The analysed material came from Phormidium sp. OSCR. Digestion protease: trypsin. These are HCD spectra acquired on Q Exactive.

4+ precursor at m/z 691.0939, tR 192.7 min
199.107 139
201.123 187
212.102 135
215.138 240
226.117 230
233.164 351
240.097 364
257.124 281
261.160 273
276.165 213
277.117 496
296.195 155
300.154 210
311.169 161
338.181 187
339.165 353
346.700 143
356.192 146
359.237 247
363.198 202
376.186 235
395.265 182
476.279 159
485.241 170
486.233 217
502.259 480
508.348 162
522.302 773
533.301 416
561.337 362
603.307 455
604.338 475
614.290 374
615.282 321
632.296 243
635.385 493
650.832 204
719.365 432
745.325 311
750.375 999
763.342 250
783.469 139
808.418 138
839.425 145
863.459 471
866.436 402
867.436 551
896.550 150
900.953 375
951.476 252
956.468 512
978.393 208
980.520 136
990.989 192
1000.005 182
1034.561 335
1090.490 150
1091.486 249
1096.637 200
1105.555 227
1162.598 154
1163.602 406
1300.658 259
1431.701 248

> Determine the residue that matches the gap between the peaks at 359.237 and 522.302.
For a gap of 163.065, the match is tyrosine (Y), with residue mass 163.063.

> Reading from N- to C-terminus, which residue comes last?
Arginine, R.

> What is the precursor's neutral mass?
2760.346 Da, calculated as (m/z − 1.00728) × 4.

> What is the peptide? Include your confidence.
QQVFEMPTGGAAIMHEGDNLLYLAR
Certainty: 99%

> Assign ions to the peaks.
  522.302 y4
  635.385 y5
  1163.602 y10
  900.953 y17^2
  614.290 b5-H2O
  240.097 b2-NH3
  339.165 b3-NH3
  1034.561 y9
  745.325 b6-H2O
  257.124 b2
  1300.658 y11
  951.476 y18^2
  763.342 b6
  1431.701 y12
  359.237 y3
  632.296 b5
  376.186 int VFE
  486.233 b4-NH3
  650.832 y11^2
  990.989 y19-H2O^2
  338.181 b3-H2O
  1000.005 y19^2
  356.192 b3
  808.418 y14^2

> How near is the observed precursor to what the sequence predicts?
m/z (calc) = 691.0914; error = +3.7 ppm.